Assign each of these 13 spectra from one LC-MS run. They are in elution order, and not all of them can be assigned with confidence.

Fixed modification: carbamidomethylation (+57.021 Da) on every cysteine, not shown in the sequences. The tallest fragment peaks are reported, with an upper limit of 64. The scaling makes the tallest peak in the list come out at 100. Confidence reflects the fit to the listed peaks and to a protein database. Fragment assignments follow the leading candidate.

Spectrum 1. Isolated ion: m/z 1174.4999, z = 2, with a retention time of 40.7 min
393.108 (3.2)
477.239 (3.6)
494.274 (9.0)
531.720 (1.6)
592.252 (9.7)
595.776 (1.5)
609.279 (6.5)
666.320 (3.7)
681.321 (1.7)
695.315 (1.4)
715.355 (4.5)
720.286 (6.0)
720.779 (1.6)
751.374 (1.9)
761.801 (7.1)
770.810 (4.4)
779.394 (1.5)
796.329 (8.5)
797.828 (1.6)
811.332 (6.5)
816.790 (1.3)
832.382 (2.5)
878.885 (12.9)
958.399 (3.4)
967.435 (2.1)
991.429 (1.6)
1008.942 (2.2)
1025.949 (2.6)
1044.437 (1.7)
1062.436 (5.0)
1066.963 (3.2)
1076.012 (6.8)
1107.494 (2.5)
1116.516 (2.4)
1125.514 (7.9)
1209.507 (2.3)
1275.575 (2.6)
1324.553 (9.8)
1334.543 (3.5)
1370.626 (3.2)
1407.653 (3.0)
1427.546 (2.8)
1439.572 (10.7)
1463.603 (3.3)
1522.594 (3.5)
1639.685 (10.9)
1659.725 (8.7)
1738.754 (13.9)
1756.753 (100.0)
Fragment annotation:
y(6): 695.315
y(7): 832.382
y(11): 1334.543
y(12): 1463.603
y(14): 1659.725
y(15): 1756.753
y(15) 2+: 878.885
y(17) 2+: 991.429
b(5): 592.252
b(16) 2+: 958.399
y(15)-H2O: 1738.754
y(18)-H3PO4 2+: 1025.949
b(5)-H3PO4: 494.274
b(19)-H3PO4 2+: 1066.963
parent-H3PO4 2+: 1125.514
Leading candidate: AKS[Phospho]PQPPVEEEDEHFDDTVV
Reliability: near certain, 99%
Competing matches: none
Calculated mass: 2346.9893 Da
Explained intensity: 57%
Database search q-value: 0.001
Observed mass: 2346.985 Da

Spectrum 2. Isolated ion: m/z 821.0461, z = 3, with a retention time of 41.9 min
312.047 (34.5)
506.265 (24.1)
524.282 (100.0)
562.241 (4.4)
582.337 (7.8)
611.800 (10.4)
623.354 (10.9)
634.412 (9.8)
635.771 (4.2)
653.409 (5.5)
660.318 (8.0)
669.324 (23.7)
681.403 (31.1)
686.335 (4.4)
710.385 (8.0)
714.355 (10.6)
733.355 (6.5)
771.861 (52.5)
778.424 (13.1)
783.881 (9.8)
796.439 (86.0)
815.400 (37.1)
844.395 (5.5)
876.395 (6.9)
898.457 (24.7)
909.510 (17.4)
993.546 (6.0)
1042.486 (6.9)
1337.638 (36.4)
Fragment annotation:
y(5): 524.282
y(6): 623.354
y(7): 710.385
y(9): 898.457
b(5): 582.337
b(6): 681.403
b(7): 796.439
b(8): 909.510
b(15) 2+: 876.395
y(5)-H2O: 506.265
b(7)-H2O: 778.424
b(11)-H3PO4 2+: 611.800
b(12)-H3PO4: 1337.638
b(12)-H3PO4 2+: 669.324
b(13)-H3PO4 2+: 733.355
b(14)-H3PO4 2+: 783.881
a(6): 653.409
Leading candidate: IRQPSVDLT[Phospho]DDDQTSSVPHSAI
Reliability: near certain, 98%
Competing matches: none
Calculated mass: 2460.1170 Da
Explained intensity: 70%
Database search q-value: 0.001
Observed mass: 2460.116 Da

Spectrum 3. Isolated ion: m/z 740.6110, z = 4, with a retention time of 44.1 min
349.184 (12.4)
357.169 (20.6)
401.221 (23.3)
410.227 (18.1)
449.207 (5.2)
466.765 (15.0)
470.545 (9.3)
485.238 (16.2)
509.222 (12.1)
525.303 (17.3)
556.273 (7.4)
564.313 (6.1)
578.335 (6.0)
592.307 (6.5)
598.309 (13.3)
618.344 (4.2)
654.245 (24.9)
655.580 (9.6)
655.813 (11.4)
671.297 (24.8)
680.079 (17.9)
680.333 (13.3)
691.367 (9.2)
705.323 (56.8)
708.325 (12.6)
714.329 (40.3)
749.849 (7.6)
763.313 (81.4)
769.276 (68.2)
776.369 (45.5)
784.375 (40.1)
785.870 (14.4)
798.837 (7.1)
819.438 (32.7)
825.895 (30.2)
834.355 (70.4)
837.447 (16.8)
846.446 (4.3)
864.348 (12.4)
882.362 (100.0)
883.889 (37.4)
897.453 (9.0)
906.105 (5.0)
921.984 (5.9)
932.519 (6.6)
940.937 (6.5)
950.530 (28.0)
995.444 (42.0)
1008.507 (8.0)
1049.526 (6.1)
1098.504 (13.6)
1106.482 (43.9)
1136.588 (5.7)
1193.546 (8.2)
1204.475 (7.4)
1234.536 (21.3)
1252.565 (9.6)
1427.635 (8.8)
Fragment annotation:
y(3): 349.184
y(5): 592.307
y(11): 1204.475
y(14) 2+: 763.313
y(15) 2+: 798.837
y(16) 2+: 834.355
y(17) 2+: 883.889
y(22) 2+: 1098.504
y(28) 3+: 906.105
y(12)-H3PO4: 1193.546
y(14)-H3PO4 2+: 714.329
y(15)-H3PO4 2+: 749.849
Leading candidate: ELPPAAAIGATSLVAAPHSSSSS[Phospho]PSKDSSR at M+1
Reliability: long shot, 35%
Competing matches: ELPPAAAIGATSLVAAPHSS[Phospho]SSSPSKDSSR at M+1 - long shot, 15%; ELPPAAAIGATSLVAAPHSSSS[Phospho]SPSKDSSR at M+1 - long shot, 10%; ELPPAAAIGATSLVAAPHSSS[Phospho]SSPSKDSSR at M+1 - long shot, 10%
Observed mass: 2958.415 Da (M+1 peak)

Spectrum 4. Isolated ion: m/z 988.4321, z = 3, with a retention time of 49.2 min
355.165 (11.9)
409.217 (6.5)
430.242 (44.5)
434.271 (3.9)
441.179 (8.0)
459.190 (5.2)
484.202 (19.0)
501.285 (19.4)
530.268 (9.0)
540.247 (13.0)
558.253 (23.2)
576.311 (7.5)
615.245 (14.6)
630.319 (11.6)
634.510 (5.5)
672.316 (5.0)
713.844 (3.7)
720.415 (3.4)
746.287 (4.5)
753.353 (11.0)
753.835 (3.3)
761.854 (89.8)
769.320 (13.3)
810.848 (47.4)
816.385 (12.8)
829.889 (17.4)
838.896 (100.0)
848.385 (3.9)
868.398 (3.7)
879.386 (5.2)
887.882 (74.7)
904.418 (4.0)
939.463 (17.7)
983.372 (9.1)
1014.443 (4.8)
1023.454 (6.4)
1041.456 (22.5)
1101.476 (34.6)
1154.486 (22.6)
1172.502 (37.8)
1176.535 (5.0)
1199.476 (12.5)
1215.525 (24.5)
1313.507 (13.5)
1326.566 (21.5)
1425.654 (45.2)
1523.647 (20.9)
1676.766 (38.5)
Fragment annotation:
y(4): 430.242
y(5): 501.285
y(6): 630.319
y(8): 816.385
y(9): 983.372
y(11): 1199.476
y(12): 1313.507
y(14): 1523.647
y(15) 2+: 810.848
y(17) 2+: 887.882
y(21) 2+: 1154.486
b(4): 459.190
b(5): 558.253
b(9): 1041.456
y(10)-H3PO4: 1014.443
y(11)-H3PO4: 1101.476
y(12)-H3PO4: 1215.525
y(14)-H3PO4: 1425.654
y(15)-H3PO4 2+: 761.854
y(17)-H3PO4: 1676.766
y(17)-H3PO4 2+: 838.896
y(17)-NH3 2+: 879.386
b(4)-H2O: 441.179
b(5)-H2O: 540.247
b(9)-H2O: 1023.454
a(5): 530.268
internal-PQEE: 484.202
internal-PGPPLN: 576.311
Leading candidate: MPETVPQEEM[Oxidation]PGPPLNSES[Phospho]GEEAPTGR at M+1
Reliability: very likely, 90%
Competing matches: none
Calculated mass: 2961.2409 Da
Explained intensity: 79%
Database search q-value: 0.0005
Observed mass: 2962.274 Da (M+1 peak)

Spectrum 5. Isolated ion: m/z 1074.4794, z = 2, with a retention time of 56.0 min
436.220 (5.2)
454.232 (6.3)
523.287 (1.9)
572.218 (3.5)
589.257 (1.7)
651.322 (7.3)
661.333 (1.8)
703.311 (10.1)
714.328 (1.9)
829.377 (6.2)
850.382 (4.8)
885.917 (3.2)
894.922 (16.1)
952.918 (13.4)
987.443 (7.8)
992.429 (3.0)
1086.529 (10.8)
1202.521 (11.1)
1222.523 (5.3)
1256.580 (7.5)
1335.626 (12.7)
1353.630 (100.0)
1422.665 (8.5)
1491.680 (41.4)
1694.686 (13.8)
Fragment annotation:
y(6): 703.311
y(7): 850.382
y(8): 987.443
y(11): 1256.580
y(12): 1353.630
y(15): 1694.686
y(17) 2+: 952.918
y(12)-H2O: 1335.626
y(13)-H3PO4: 1422.665
b(6)-H2O: 523.287
b(14)-H2O 2+: 714.328
internal-PDETE: 572.218
internal-PPATHF: 651.322
Leading candidate: GSVPLSSS[Phospho]PPATHFPDETEI
Reliability: likely, 75%
Competing matches: GSVPLSS[Phospho]SPPATHFPDETEI - long shot, 10%; GSVPLS[Phospho]SSPPATHFPDETEI - long shot, 5%
Observed mass: 2146.944 Da

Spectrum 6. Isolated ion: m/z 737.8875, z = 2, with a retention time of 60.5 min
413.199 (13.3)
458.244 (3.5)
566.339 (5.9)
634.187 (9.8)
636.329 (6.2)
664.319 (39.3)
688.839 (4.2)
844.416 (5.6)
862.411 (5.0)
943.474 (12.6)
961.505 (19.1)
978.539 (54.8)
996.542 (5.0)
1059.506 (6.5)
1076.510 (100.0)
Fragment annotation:
b(5): 664.319
b(7): 862.411
b(8): 961.505
b(9): 1076.510
b(5)-H3PO4: 566.339
b(7)-H2O: 844.416
b(8)-H2O: 943.474
b(9)-H3PO4: 978.539
b(9)-NH3: 1059.506
Leading candidate: RLS[Phospho]NLPTVDPIAV
Reliability: very likely, 85%
Competing matches: none
Calculated mass: 1473.7592 Da
Explained intensity: 86%
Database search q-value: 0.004
Observed mass: 1473.760 Da

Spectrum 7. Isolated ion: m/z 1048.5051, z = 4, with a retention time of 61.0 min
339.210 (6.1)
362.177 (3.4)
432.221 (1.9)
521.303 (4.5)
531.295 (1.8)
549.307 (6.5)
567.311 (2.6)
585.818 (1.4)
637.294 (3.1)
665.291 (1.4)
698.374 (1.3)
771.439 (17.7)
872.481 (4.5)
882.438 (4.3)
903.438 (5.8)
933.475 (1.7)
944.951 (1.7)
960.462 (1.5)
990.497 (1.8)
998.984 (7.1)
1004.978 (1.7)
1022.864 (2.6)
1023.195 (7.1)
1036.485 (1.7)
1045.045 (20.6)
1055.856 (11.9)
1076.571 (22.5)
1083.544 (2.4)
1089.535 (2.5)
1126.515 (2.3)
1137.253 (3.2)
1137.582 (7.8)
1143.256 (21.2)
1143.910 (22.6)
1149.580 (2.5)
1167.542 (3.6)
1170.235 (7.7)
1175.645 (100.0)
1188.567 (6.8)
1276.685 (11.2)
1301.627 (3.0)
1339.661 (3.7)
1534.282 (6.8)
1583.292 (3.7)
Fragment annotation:
y(7): 771.439
y(8): 872.481
y(10): 1076.571
y(11): 1175.645
y(12): 1276.685
y(20) 2+: 1045.045
b(6): 665.291
y(13)-H2O 2+: 698.374
b(6)-H3PO4: 567.311
a(6): 637.294
Leading candidate: T[Phospho]VSSPIPYTPSPSSSRPIS[Phospho]PGLSYASHTVGFTPPTSLTR at M+1
Reliability: long shot, 15%
Competing matches: T[Phospho]VSSPIPYTPS[Phospho]PSSSRPISPGLSYASHTVGFTPPTSLTR at M+1 - long shot, 15%; T[Phospho]VSSPIPYT[Phospho]PSPSSSRPISPGLSYASHTVGFTPPTSLTR at M+1 - long shot, 5%
Observed mass: 4189.991 Da (M+1 peak)

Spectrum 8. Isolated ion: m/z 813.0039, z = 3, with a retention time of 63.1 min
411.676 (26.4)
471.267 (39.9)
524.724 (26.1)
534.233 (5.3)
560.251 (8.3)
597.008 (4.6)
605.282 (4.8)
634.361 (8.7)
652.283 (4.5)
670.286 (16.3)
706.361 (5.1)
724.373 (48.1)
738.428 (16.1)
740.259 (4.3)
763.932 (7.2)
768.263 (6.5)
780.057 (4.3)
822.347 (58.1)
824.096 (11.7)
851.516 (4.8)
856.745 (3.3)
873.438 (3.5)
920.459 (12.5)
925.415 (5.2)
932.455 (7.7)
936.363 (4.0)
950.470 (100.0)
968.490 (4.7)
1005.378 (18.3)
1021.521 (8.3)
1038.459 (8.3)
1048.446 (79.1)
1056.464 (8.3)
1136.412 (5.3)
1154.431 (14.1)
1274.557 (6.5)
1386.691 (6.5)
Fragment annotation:
y(5): 471.267
y(8): 822.347
y(8) 2+: 411.676
y(10): 1048.446
y(10) 2+: 524.724
y(11) 2+: 560.251
b(7): 768.263
b(9): 936.363
y(8)-H3PO4: 724.373
y(10)-H3PO4: 950.470
y(11)-H3PO4: 1021.521
b(7)-H3PO4: 670.286
b(10)-H3PO4: 925.415
b(10)-H2O: 1005.378
Leading candidate: SAMDS[Phospho]PVPASM[Oxidation]FAPEPSS[Phospho]PGAAR at M+1
Reliability: likely, 70%
Competing matches: SAMDS[Phospho]PVPASM[Oxidation]FAPEPS[Phospho]SPGAAR at M+1 - long shot, 10%; S[Phospho]AMDSPVPASM[Oxidation]FAPEPSS[Phospho]PGAAR at M+1 - long shot, 10%
Observed mass: 2435.990 Da (M+1 peak)

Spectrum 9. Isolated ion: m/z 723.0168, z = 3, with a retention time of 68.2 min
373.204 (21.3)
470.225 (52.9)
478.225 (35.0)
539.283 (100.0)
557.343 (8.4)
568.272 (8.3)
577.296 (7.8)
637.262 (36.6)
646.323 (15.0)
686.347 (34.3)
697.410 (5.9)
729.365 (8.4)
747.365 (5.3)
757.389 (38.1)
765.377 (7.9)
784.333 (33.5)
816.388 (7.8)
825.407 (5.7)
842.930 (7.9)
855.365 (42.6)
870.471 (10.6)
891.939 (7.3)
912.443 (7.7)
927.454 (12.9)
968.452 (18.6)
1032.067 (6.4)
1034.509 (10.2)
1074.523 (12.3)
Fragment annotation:
y(3): 373.204
y(5): 637.262
y(6): 784.333
y(7): 855.365
y(8): 968.452
y(16) 2+: 891.939
b(8): 765.377
y(5)-H3PO4: 539.283
y(6)-H3PO4: 686.347
y(7)-H3PO4: 757.389
y(8)-H3PO4: 870.471
y(16)-H3PO4 2+: 842.930
b(8)-H2O: 747.365
b(11)-H2O: 1034.509
internal-PADVS: 470.225
internal-PPPADV: 577.296
Leading candidate: LSSPPPADVSTFLAFPS[Phospho]PEK
Reliability: very likely, 90%
Competing matches: none
Calculated mass: 2166.0286 Da
Explained intensity: 76%
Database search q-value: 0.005
Observed mass: 2166.029 Da

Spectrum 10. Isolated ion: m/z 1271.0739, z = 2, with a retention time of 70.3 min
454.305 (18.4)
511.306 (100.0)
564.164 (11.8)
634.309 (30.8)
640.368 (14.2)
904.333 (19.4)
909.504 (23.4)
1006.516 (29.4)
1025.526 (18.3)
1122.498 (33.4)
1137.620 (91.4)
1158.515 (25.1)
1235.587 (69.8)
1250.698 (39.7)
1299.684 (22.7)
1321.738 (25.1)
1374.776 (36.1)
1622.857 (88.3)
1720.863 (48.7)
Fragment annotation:
y(4): 454.305
y(6): 640.368
y(10): 1122.498
y(11): 1235.587
y(16): 1720.863
b(5): 564.164
y(9)-H3PO4: 909.504
y(11)-H3PO4: 1137.620
y(12)-H3PO4: 1250.698
y(13)-H3PO4: 1321.738
y(16)-H3PO4: 1622.857
b(9)-H2O: 904.333
Leading candidate: SMDDDSGLTEAALLDS[Phospho]SLEGPLPK
Reliability: toss-up, 50%
Competing matches: SMDDDSGLTEAALLDSS[Phospho]LEGPLPK - toss-up, 40%
Observed mass: 2540.133 Da

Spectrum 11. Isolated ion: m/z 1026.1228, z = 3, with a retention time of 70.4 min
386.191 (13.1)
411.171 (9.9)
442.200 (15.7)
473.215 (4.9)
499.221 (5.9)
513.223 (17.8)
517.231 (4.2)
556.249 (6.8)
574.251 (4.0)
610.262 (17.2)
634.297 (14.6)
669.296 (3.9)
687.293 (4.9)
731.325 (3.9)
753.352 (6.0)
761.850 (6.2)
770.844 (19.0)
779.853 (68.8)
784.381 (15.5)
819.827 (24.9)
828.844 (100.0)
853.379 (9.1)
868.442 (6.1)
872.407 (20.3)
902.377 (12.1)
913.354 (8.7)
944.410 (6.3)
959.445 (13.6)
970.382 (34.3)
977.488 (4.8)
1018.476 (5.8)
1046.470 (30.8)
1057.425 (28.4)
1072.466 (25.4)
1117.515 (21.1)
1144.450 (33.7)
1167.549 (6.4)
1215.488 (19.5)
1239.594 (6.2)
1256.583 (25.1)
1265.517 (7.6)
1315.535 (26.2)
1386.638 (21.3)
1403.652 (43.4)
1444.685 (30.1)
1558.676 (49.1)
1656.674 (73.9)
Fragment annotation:
y(3): 411.171
y(5): 610.262
y(8): 913.354
y(9): 970.382
y(10): 1057.425
y(11): 1144.450
y(12): 1215.488
y(17): 1656.674
y(17) 2+: 828.844
y(18) 2+: 902.377
b(6): 687.293
y(9)-H3PO4: 872.407
y(10)-H3PO4: 959.445
y(11)-H3PO4: 1046.470
y(12)-H3PO4: 1117.515
y(16)-H3PO4 2+: 731.325
y(17)-H3PO4: 1558.676
y(17)-H3PO4 2+: 779.853
y(17)-H2O 2+: 819.827
y(18)-H3PO4 2+: 853.379
internal-CQLA: 473.215
Leading candidate: QAWM[Oxidation]GPICQLAFPGTGEASSGSTDAQS[Phospho]PK at M+1
Reliability: likely, 65%
Competing matches: QAWMGPICQLAFP[Oxidation]GTGEASSGSTDAQS[Phospho]PK at M+1 - long shot, 20%
Observed mass: 3075.347 Da (M+1 peak)

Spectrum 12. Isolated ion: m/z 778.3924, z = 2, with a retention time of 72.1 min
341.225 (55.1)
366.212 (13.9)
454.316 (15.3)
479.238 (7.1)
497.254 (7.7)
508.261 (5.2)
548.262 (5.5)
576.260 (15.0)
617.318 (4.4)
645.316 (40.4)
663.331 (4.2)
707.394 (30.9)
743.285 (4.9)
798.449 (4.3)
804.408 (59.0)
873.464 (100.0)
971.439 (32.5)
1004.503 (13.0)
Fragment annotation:
y(3): 366.212
y(4): 497.254
y(6): 707.394
y(8): 971.439
b(3): 341.225
y(8)-H3PO4: 873.464
y(9)-H3PO4: 1004.503
Leading candidate: VIQLMPS[Phospho]PIMHPL
Reliability: near certain, 99%
Competing matches: none
Calculated mass: 1554.7703 Da
Explained intensity: 60%
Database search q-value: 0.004
Observed mass: 1554.770 Da

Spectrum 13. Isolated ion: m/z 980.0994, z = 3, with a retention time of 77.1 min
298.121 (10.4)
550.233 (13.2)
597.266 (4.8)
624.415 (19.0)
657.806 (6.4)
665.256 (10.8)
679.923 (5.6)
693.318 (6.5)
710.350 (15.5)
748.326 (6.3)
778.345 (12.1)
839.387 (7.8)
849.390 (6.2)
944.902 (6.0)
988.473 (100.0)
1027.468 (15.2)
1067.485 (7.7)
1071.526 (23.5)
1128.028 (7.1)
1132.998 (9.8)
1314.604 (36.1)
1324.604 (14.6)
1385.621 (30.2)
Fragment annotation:
y(4): 550.233
y(5): 665.256
y(6): 778.345
y(8): 988.473
b(6): 597.266
b(7): 710.350
b(8): 839.387
b(10): 1027.468
y(9)-H3PO4: 1071.526
y(12)-H3PO4: 1314.604
y(12)-H3PO4 2+: 657.806
y(13)-H3PO4: 1385.621
y(13)-H3PO4 2+: 693.318
b(13)-H2O: 1324.604
Leading candidate: PSPSPMIESTPMSIAGDAT[Phospho]PLLDEMDR
Reliability: very likely, 90%
Competing matches: none
Calculated mass: 2937.2847 Da
Explained intensity: 79%
Observed mass: 2937.276 Da

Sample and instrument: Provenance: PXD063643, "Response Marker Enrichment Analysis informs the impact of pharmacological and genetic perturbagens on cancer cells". Species of origin: Homo sapiens. This study builds and validates an enrichment method, Response Marker Enrichment Analysis, for inferring the effects of drugs on cancer cells from proteomics data. In this phosphoproteomics set, three acute myeloid leukaemia cell lines (P31/FUJ, MV4-11, HL-60) were treated with cytarabine for 2, 6 or 24 hours or left as controls, in triplicate, to build compound activity marker signatures. Experimental condition: strain: HL-60; material: acute myeloid leukaemia cell line cells; health: acute myeloid leukaemia; extract: phosphopeptide enrichment (TiO2). The protein sample was treated with trypsin for digestion. Acquisition was done on Q Exactive.